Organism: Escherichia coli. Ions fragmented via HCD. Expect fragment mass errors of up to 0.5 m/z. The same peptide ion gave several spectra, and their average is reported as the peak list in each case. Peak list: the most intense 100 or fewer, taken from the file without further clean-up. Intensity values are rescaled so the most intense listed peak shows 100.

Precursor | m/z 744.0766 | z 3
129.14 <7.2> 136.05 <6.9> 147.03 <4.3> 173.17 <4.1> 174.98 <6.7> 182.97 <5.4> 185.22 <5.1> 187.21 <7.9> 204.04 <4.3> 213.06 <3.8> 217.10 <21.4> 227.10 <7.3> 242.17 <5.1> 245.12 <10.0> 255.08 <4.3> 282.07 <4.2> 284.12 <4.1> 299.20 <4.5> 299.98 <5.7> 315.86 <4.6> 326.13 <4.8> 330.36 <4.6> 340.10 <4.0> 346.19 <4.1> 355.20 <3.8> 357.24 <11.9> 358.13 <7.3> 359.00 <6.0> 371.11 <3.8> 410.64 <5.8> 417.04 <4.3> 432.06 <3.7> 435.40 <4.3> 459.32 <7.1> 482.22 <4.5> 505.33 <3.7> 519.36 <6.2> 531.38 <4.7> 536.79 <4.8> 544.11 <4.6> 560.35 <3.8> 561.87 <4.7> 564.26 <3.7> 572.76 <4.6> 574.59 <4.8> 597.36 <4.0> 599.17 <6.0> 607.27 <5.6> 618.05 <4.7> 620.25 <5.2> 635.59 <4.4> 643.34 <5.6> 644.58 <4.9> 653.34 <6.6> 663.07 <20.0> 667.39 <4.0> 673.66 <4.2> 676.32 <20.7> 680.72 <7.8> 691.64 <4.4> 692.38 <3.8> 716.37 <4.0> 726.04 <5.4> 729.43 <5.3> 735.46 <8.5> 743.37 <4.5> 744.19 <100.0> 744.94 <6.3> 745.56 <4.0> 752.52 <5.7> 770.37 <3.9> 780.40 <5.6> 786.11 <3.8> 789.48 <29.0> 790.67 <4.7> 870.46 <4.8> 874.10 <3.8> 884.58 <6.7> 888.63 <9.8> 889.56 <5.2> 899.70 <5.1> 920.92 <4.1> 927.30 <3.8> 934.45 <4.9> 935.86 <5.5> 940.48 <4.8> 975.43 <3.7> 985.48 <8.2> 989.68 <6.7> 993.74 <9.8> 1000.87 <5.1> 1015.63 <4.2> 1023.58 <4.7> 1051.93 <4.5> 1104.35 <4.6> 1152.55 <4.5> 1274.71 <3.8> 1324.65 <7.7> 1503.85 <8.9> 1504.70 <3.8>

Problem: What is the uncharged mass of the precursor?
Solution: In daltons, 2229.208, from (m/z − 1.00728) × 3.

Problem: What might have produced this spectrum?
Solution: MLAGLLKPDSGSATVIGFDPIK - confident

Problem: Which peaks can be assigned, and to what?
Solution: 147.03 (y_1); 357.24 (y_3); 676.32 (y_6); 789.48 (y_7); 888.63 (y_8); 989.68 (y_9); 574.59 (y_11(2+)); 1503.85 (y_15); 752.52 (y_15(2+)); 993.74 (y_20(2+)); 245.12 (b_2); 129.14 (y_1-H2O); 242.17 (y_2-H2O); 227.10 (b_2-H2O); 217.10 (a_2); 663.07 (b_14-H2O(2+) or y_20(3+)); 790.67 (y_7+i); 889.56 (y_8+i); 1504.70 (y_15+i)

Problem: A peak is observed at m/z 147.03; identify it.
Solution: That peak, m/z 147.03, is y_1: the last residue (K), charge 1+.

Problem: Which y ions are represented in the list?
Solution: y1, y3, y6, y7, y8, y9, y11, y15 and y20.

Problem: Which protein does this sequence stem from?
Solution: Probable multidrug ABC transporter ATP-binding protein YbhF (ybhF, P0A9U1), residues 52 to 73.

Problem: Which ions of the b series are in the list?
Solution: b2.